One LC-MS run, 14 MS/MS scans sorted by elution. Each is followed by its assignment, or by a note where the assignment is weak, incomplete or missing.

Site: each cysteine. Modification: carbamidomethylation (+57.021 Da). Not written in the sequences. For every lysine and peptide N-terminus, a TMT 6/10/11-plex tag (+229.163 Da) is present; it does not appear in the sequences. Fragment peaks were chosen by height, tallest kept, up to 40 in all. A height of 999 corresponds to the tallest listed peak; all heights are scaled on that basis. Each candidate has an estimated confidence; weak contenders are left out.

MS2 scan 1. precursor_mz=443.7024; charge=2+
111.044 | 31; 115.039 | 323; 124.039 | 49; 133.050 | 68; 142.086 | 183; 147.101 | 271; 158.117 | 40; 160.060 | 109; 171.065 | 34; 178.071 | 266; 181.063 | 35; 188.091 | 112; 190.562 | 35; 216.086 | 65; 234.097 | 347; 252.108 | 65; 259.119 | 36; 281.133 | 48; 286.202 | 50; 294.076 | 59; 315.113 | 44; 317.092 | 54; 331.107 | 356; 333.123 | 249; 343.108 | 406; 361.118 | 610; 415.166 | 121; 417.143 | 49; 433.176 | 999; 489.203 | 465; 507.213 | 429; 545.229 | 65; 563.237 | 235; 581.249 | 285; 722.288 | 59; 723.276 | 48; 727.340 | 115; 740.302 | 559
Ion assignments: nothing assigned
Shortlist: no peptide assigned

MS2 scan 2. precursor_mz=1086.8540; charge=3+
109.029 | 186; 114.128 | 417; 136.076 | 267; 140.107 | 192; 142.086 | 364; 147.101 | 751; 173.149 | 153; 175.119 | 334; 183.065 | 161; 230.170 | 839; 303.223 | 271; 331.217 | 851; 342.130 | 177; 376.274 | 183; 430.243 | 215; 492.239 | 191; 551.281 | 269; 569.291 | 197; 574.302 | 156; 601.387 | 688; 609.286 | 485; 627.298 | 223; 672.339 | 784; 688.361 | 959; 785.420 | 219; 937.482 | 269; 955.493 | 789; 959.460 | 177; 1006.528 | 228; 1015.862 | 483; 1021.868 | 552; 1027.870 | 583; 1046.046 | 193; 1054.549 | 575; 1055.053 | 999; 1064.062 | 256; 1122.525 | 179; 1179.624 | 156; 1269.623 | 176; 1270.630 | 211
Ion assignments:
mz,ion
1055.053,y17-H3PO4^2 13C
688.361,y6
331.217,b1
230.170,cleaved tag
955.493,b7-H3PO4
672.339,b4
1054.549,y17-H3PO4^2
175.119,y1
303.223,a1
785.420,b5
1270.630,y11-H3PO4 13C
492.239,y4
342.130,PED internal
1269.623,y11-H3PO4
Shortlist:
1. TPEDIST[Phospho]PPEGTKPCLQT[Phospho]PVTSER (confidence 0.50)
2. TPEDIS[Phospho]TPPEGTKPCLQT[Phospho]PVTSER (confidence 0.40)
Protein: Ankyrin-2 (Ank2, Q8C8R3)

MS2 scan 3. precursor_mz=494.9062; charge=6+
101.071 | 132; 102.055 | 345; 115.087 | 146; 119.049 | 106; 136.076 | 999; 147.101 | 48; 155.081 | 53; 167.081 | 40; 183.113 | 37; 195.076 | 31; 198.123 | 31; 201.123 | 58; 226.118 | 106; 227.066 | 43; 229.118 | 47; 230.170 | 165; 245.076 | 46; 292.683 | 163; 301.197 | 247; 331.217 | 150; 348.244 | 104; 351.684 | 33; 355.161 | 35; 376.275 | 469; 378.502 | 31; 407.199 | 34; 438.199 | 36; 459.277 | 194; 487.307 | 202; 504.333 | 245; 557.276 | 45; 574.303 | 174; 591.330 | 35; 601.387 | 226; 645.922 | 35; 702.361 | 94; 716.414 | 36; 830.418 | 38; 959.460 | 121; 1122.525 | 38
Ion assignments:
mz,ion
136.076,imm(Y)
376.275,y1
102.055,imm(E)
301.197,y3^2
504.333,y2
601.387,y3
487.307,y2-NH3
459.277,b2
574.303,b3
230.170,cleaved tag
292.683,y3-NH3^2
331.217,b1
101.071,imm(Q)
959.460,b6
226.118,PQ internal
702.361,b4
201.123,VT internal
155.081,PG internal
229.118,EV internal
245.076,ED internal
557.276,b3-NH3
227.066,ED-H2O internal
830.418,b5
1122.525,b7
183.113,VT-H2O internal
716.414,y4
355.161,PGAE internal
198.123,PQ-CO internal
Shortlist:
1. TQDQQEYYVTT[Phospho]PGAEVEDPQK (confidence 0.65)
2. TQDQQEYYVT[Phospho]TPGAEVEDPQK (confidence 0.15)
3. TQDQQEYY[Phospho]VTTPGAEVEDPQK (confidence 0.15)
Protein: Ankyrin-2 (Ank2, Q8C8R3)

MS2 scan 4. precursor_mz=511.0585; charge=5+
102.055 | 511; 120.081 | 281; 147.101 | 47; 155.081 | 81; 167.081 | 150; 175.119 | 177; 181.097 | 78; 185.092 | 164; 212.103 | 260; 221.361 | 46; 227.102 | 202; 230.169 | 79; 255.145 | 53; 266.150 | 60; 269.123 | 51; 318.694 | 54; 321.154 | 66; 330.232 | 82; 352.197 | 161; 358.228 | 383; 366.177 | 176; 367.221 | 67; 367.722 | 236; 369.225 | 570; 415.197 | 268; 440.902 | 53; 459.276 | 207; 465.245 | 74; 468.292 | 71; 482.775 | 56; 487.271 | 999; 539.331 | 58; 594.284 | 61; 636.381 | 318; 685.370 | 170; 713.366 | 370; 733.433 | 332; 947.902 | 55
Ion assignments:
mz,ion
487.271,b2
369.225,y3
102.055,imm(E)
358.228,b1
713.366,b4
733.433,y7
636.381,y6
120.081,imm(F)
212.103,PN internal
459.276,a2
227.102,EP internal
175.119,y1
366.177,PGPN internal
685.370,a4
185.092,PS internal
352.197,y3-NH3
167.081,PS-H2O internal
330.232,a1
155.081,PG internal
230.169,cleaved tag
465.245,PGPNV internal
468.292,y4
367.221,y7^2
594.284,PGPNVE internal
266.150,PPA internal
539.331,y5
318.694,y6^2
255.145,y2-NH3
269.123,GPN internal
Shortlist:
1. QEPEPGPNVEPSFT[Phospho]PPAVPPR (confidence 0.65)
2. QEPEPGPNVEPS[Phospho]FTPPAVPPR (confidence 0.25)
Protein: Microtubule-associated protein 1A (Map1a, Q9QYR6)

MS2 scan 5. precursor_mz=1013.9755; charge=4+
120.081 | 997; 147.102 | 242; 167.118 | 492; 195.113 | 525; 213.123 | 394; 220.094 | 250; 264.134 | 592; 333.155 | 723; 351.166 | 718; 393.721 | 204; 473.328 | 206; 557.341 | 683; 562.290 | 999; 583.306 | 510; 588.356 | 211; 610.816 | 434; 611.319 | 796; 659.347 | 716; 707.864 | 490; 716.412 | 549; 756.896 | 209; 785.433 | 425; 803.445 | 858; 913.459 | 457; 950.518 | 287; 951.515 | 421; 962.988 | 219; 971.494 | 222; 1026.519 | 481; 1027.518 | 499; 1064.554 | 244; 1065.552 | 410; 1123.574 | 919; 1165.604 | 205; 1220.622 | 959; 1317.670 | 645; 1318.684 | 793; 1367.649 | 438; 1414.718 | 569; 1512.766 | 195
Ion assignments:
mz,ion
562.290,y10^2
120.081,imm(F)
1220.622,y11
1123.574,y10
803.445,b6
1318.684,y12 13C
659.347,y12^2
557.341,y5
1317.670,y12
1414.718,y13
716.412,b5
195.113,PP internal
1027.518,y9 13C
167.118,PP-CO internal
707.864,y13^2
1026.519,y9
1367.649,b11
610.816,y11^2
785.433,b6-H2O
950.518,b7
1064.554,b8
588.356,b4
473.328,a3
1165.604,b9
Shortlist:
1. TLGSQSFNTSDSTM[Oxidation]LT[Phospho]PPSS[Phospho]PPPPPPPNEEPATLR (confidence 0.30)
2. TLGSQSFNTSDSTM[Oxidation]LTPPS[Phospho]S[Phospho]PPPPPPPNEEPATLR (confidence 0.10)
3. TLGSQSFNTSDSTM[Oxidation]LT[Phospho]PPS[Phospho]SPPPPPPPNEEPATLR (confidence 0.05)
4. TLGSQSFNTSDST[Phospho]M[Oxidation]LTPPSS[Phospho]PPPPPPPNEEPATLR (confidence 0.05)

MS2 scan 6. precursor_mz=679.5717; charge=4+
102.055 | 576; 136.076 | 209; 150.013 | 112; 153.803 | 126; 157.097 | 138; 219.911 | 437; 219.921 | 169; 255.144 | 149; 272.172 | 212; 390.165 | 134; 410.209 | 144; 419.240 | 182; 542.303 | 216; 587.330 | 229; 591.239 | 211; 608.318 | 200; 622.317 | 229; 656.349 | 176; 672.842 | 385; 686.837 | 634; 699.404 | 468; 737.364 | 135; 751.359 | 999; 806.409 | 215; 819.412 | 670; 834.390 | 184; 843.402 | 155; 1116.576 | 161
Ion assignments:
mz,ion
751.359,b10^2
819.412,y7-H3PO4
686.837,b9^2
102.055,imm(E)
587.330,y5
622.317,b8^2
542.303,b7^2
272.172,y2
136.076,imm(Y)
834.390,b12-H2O^2
419.240,y3
656.349,y6-H3PO4
1116.576,y10-H3PO4
843.402,b12^2
255.144,y2-NH3
410.209,y7-H3PO4^2
Shortlist:
1. ERPQLTECEEPSIYS[Phospho]PAFPR (confidence 0.99)
Intensity explained: 65% | Backbone bonds with an ion: 8 of 19 | Protein: Membrane-associated phosphatidylinositol transfer protein 1 (Pitpnm1, O35954)

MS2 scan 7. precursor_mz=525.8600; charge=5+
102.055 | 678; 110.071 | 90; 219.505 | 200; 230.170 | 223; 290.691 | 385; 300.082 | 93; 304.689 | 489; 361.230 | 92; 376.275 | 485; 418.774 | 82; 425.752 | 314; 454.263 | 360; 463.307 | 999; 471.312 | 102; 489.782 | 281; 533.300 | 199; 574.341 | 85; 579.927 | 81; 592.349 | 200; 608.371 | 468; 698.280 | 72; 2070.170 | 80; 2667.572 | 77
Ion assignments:
mz,ion
463.307,y2
102.055,imm(E)
304.689,b3^2
376.275,y1
608.371,b3
454.263,b6^2
425.752,b5^2
489.782,b7^2
230.170,cleaved tag
592.349,y3
533.300,b8^2
471.312,b2
361.230,b4^2
110.071,imm(H)
574.341,y3-H2O
Shortlist:
1. QLHIEGASLELS[Phospho]DDDTESK (confidence 0.65)
2. QLHIEGASLELSDDDT[Phospho]ESK (confidence 0.30)
Protein: Myosin-10 (Myh10, Q61879)

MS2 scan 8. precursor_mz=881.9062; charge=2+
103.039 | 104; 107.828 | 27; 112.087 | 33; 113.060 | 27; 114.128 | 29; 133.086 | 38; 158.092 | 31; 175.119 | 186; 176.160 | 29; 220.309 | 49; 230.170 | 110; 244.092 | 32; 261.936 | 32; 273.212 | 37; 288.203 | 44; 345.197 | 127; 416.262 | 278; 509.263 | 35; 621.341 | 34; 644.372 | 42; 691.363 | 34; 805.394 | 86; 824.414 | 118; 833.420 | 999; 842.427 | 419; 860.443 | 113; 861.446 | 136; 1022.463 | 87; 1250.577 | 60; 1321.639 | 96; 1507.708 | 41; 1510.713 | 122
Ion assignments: nothing assigned
Shortlist: no confident match

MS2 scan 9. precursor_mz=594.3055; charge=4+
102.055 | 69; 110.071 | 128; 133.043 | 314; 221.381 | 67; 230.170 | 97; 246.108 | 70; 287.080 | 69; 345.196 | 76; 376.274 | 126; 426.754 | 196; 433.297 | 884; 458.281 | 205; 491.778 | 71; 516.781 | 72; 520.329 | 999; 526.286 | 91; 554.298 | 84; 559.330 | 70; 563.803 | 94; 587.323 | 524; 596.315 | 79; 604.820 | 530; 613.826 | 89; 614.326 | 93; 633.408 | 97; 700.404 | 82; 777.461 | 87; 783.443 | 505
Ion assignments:
mz,ion
520.329,y3
433.297,y2
604.820,y10^2
587.323,b3
783.443,b5-H3PO4
133.043,imm(C(cam))
458.281,b2
376.274,y1
633.408,y4
230.170,cleaved tag
777.461,y6
700.404,b4
596.315,y10-NH3^2
345.196,b1
516.781,y8-H2O^2
246.108,TSG internal
559.330,a3
102.055,imm(E)
Shortlist:
1. DLELT[Phospho]PTSGTLCGSLSGK (confidence 0.85)
2. DLELTPTS[Phospho]GTLCGSLSGK (confidence 0.05)
Intensity explained: 83% | Backbone bonds with an ion: 10 of 17 | Protein: MAGUK p55 subfamily member 2 (Mpp2, Q9WV34)

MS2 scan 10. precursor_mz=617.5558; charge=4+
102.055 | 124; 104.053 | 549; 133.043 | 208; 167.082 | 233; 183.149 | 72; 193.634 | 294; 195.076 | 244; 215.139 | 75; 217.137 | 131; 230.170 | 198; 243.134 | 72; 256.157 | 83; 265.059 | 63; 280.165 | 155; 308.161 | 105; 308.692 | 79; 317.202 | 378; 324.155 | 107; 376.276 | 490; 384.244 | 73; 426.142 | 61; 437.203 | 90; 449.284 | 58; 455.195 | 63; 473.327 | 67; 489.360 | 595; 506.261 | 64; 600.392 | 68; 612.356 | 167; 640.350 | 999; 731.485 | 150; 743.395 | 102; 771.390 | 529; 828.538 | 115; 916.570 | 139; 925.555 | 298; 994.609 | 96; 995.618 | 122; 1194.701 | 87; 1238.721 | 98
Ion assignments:
mz,ion
640.350,b4
489.360,y2
104.053,imm(M)
771.390,b5
376.276,y1
317.202,b1
133.043,imm(C(cam))
230.170,cleaved tag
612.356,a4
731.485,y4
102.055,imm(E)
828.538,y5
324.155,PPE internal
743.395,a5
994.609,y7-H3PO4
215.139,LE-CO internal
243.134,LE internal
600.392,y3-H2O
265.059,PS[Phospho] internal
455.195,PPEM internal
449.284,y6-H3PO4^2
Shortlist:
1. SPPEMLESDCPS[Phospho]PLELK (confidence 0.98)
Intensity explained: 68% | Backbone bonds with an ion: 7 of 16 | Protein: Dual specificity calcium/calmodulin-dependent 3',5'-cyclic nucleotide phosphodiesterase 1B (Pde1b, Q01065)

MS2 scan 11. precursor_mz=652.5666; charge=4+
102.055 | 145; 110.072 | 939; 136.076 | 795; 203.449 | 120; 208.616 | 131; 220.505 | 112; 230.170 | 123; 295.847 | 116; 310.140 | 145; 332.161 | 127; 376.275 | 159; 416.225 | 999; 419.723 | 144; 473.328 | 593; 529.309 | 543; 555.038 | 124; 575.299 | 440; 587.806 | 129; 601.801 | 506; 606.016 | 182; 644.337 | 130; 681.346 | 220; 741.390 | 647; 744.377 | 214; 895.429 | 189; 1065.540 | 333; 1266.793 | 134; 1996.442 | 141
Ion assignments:
mz,ion
416.225,y4
110.072,imm(H)
741.390,y7
529.309,y5
601.801,b10^2
1065.540,b9
744.377,b12^2
895.429,b7
102.055,imm(E)
310.140,PPD internal
419.723,y8^2
208.616,y4^2
644.337,y6
230.170,cleaved tag
Shortlist:
1. SFGSGTELGHWVTT[Phospho]PPDIPGSR (confidence 0.70)
2. SFGSGTELGHWVT[Phospho]TPPDIPGSR (confidence 0.20)
Protein: Mitochondrial outer membrane protein SLC25A46 (Slc25a46, Q9CQS4)

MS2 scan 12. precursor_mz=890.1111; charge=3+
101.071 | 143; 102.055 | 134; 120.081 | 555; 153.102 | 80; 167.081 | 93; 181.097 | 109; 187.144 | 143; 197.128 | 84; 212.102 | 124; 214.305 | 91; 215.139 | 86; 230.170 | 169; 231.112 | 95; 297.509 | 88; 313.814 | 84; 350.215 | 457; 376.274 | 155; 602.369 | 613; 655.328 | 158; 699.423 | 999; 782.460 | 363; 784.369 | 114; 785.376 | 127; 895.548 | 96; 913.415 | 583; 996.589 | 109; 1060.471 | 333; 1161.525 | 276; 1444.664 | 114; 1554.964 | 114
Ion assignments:
mz,ion
699.423,y4
602.369,y3
913.415,b5
120.081,imm(F)
350.215,y4^2
782.460,y5-H3PO4
1060.471,b6
1161.525,b7
230.170,cleaved tag
655.328,b3
376.274,y1
101.071,imm(Q)
187.144,TI-CO internal
102.055,imm(E)
784.369,b4
996.589,y7-H3PO4
895.548,y6-H3PO4
215.139,TI internal
197.128,TI-H2O internal
Shortlist:
1. YFDEEFTAQTITIT[Phospho]PPEK (confidence 0.99)
Intensity explained: 83% | Backbone bonds with an ion: 8 of 17 | Protein: RAC-gamma serine/threonine-protein kinase (Akt3, Q9WUA6)

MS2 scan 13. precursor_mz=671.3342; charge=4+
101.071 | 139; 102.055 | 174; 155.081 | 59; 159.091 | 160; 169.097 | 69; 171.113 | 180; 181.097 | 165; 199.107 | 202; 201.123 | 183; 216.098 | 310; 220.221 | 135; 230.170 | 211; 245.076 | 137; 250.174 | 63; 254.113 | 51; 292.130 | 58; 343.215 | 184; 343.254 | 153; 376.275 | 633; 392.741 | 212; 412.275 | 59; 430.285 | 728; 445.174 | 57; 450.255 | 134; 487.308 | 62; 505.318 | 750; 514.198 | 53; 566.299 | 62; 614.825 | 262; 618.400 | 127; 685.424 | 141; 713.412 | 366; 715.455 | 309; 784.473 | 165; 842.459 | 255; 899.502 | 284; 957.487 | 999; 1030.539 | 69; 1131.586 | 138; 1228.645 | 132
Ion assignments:
mz,ion
957.487,b6
505.318,y2
430.285,b2
376.275,y1
713.412,b4
216.098,SQ internal
715.455,y4
899.502,y6-H3PO4
614.825,y9-H3PO4^2
842.459,b5
392.741,y5-H3PO4^2
230.170,cleaved tag
199.107,PT internal
201.123,LS internal
171.113,PT-CO internal
102.055,imm(E)
181.097,PT-H2O internal
784.473,y5-H3PO4
159.091,imm(W)
343.254,b1
685.424,a4
101.071,imm(Q)
1131.586,y8-H3PO4
245.076,ED internal
450.255,y6-H3PO4^2
1228.645,y9-H3PO4
618.400,y3
169.097,AP internal
1030.539,y7-H3PO4
487.308,y2-H2O
566.299,y8-H3PO4^2
412.275,b2-H2O
445.174,PTMD internal
Shortlist:
1. LSPWEDLSQAPTMDS[Phospho]PLEK (confidence 0.99)
Intensity explained: 93% | Backbone bonds with an ion: 9 of 18 | Protein: Phospholipid phosphatase-related protein type 2 (Plppr2, Q8VCY8)

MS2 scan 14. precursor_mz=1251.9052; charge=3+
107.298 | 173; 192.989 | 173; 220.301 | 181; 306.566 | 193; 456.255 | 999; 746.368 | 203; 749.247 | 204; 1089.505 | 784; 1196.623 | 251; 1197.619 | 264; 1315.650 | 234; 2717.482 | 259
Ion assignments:
mz,ion
456.255,y4
1089.505,b7
1197.619,y11 13C
1196.623,y11
746.368,b4
Shortlist:
1. LQCDVEDIIT[Phospho]PEPETS[Phospho]PPFPDLSSQLPPSR (confidence 0.40)
2. LQCDVEDIITPEPET[Phospho]S[Phospho]PPFPDLSSQLPPSR (confidence 0.10)
3. LQCDVEDIIT[Phospho]PEPET[Phospho]SPPFPDLSSQLPPSR (confidence 0.05)

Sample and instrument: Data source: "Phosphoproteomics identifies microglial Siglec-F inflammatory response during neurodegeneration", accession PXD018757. organism=Mus musculus. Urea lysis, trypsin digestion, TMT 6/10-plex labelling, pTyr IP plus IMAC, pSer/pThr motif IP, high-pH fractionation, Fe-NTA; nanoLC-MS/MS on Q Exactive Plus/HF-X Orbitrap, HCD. Sample conditions: method: TMT labelled, phosphopeptide enrichment, LC-MS/MS. Digested with trypsin. Dissociation method: HCD.